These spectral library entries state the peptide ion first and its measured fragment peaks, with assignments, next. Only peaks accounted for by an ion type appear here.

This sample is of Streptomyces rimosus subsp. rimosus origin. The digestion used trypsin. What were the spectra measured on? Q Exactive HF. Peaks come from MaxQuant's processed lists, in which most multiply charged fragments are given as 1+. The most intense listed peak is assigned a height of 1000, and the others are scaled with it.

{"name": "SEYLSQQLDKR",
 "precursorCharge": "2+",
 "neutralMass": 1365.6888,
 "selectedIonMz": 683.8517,
 "MZ": [101.072, 102.056, 112.088, 136.076, 158.093, 175.119, 189.087, 201.124, 216.099, 217.083, 249.160, 277.156, 293.113, 303.215, 364.186, 380.146, 418.242, 465.237, 475.219, 493.231, 531.326, 562.255, 580.263, 659.385, 674.852, 675.341, 769.436, 770.420, 787.446, 856.464, 857.450, 874.476, 987.562, 1132.612, 1133.600, 1150.627, 1261.661, 1279.665],
 "height": [22, 14, 19, 553, 22, 230, 196, 15, 187, 485, 122, 86, 14, 508, 24, 472, 71, 20, 12, 39, 76, 11, 18, 139, 20, 35, 15, 51, 165, 14, 84, 1000, 433, 30, 18, 425, 20, 28],
 "annotation": ["immonium Q", "immonium E", "immonium R-NH3", "immonium Y", "y1-NH3", "y1", "a2", "internal LS", "internal SQ", "b2", "internal YL-CO", "internal YL", "internal EY", "y2", "internal YLS", "b3", "y3", "a4", "b4-H2O", "b4", "y4", "b5-H2O", "b5", "y5", "prec-H2O 2+", "prec-NH3 2+", "y6-H2O", "y6-NH3", "y6", "y7-H2O", "y7-NH3", "y7", "y8", "y9-H2O", "y9-NH3", "y9", "y10-H2O", "y10"]}
Probability: 99%

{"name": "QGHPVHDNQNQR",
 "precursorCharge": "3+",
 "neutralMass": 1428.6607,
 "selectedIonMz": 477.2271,
 "MZ": [101.071, 110.072, 158.091, 168.077, 169.060, 169.134, 175.119, 195.088, 197.127, 235.117, 237.135, 243.107, 253.093, 303.175, 305.136, 306.118, 319.660, 320.156, 334.188, 400.190, 417.220, 447.197, 449.211, 501.257, 502.241, 505.746, 528.249, 545.278, 545.754, 642.288, 659.323, 754.330, 757.315, 774.348, 868.366, 894.379, 911.408, 1107.532, 1226.566],
 "height": [52, 1000, 38, 115, 39, 113, 76, 55, 37, 41, 77, 25, 63, 43, 128, 298, 26, 55, 62, 25, 144, 27, 29, 77, 69, 50, 51, 99, 82, 47, 297, 108, 52, 435, 30, 121, 826, 306, 62],
 "annotation": ["a1", "immonium H", "a2", "b2-H2O", "b2-NH3", "internal PV-CO", "y1", "internal GH", "internal PV", "internal HP", "internal VH", "internal NQ", "internal HD", "y2", "b3-H2O", "b3-NH3", "b6-H2O 2+", "b6-NH3 2+", "internal HPV", "y3-NH3", "y3", "y7-H2O 2+", "internal PVHD", "b5-H2O", "b5-NH3", "y8 2+", "y4-NH3", "y4", "y9-NH3 2+", "y5-NH3", "y5", "b7-NH3", "y6-NH3", "y6", "b8-NH3", "y7-NH3", "y7", "y9", "y10-H2O"]}
Probability: 99%

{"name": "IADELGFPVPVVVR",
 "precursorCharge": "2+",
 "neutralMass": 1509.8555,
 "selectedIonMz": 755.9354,
 "MZ": [120.081, 157.134, 175.120, 185.129, 274.188, 296.198, 300.155, 316.115, 358.162, 401.206, 411.188, 415.183, 429.200, 552.354, 569.380, 765.501, 912.574, 969.592, 1082.678, 1211.717, 1326.743],
 "height": [222, 71, 187, 82, 62, 33, 138, 112, 84, 86, 29, 45, 144, 44, 137, 1000, 187, 678, 146, 31, 64],
 "annotation": ["immonium F", "a2", "y1", "b2", "y2", "internal VPV", "b3", "internal ADE", "internal DEL", "a4", "b4-H2O", "internal DELG", "b4", "y5-NH3", "y5", "y7", "y8", "y9", "y10", "y11", "y12"]}
Probability: 99%